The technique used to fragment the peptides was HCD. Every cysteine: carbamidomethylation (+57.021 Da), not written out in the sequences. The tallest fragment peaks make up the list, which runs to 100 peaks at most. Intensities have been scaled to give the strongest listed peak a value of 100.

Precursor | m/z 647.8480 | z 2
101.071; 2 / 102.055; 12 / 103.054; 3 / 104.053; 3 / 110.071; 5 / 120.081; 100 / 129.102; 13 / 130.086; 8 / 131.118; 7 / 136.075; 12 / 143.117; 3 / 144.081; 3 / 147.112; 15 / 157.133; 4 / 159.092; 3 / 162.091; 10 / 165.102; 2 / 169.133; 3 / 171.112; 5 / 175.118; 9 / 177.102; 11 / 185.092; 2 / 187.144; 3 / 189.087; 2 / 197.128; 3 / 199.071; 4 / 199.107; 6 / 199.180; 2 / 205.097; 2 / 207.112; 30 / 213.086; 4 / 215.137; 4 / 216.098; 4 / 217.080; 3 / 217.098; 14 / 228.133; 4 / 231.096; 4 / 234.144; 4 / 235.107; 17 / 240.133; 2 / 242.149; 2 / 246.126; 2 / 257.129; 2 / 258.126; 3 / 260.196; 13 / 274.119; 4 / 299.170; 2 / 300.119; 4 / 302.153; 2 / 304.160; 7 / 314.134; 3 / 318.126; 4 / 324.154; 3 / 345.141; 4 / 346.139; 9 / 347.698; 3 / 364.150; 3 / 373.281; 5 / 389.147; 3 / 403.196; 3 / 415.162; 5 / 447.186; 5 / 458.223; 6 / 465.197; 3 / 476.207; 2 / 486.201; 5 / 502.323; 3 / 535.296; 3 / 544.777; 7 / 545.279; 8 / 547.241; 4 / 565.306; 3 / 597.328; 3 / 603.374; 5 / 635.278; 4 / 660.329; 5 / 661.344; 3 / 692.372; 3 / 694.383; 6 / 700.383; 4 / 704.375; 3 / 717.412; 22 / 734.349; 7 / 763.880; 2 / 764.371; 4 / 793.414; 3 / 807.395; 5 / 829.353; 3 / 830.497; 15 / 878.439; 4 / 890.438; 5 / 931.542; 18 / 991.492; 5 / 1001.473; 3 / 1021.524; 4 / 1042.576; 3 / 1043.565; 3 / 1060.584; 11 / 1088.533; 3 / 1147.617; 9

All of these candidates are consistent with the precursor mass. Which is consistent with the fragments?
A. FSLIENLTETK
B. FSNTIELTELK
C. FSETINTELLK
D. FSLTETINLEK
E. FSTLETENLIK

C
Ion types: b and y; matched: 5 for A, 6 for B, 13 for C, 5 for D and 7 for E.

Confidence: 99%
What each peak is:
mz,ion
102.055,imm E
120.081,imm F
129.102,y(1)-H2O
130.086,y(1)-NH3
147.112,y(1)
187.144,internal-TI-CO
189.087,internal-SE-CO
197.128,internal-TI-H2O
199.071,internal-SE-H2O
207.112,a(2)
213.086,internal-ET-H2O
215.137,internal-TI
216.098,internal-NT
217.080,internal-SE
217.098,b(2)-H2O
228.133,internal-IN
231.096,internal-ET
235.107,b(2)
260.196,y(2)
300.119,internal-SET-H2O
318.126,internal-SET
345.141,internal-NTE
346.139,b(3)-H2O
364.150,b(3)
373.281,y(3)
447.186,b(4)-H2O
458.223,internal-ETIN
465.197,b(4)
502.323,y(4)
565.306,y(10)-H2O^2
603.374,y(5)
700.383,y(6)-NH3
717.412,y(6)
830.497,y(7)
931.542,y(8)
1042.576,y(9)-H2O
1043.565,y(9)-NH3
1060.584,y(9)
1147.617,y(10)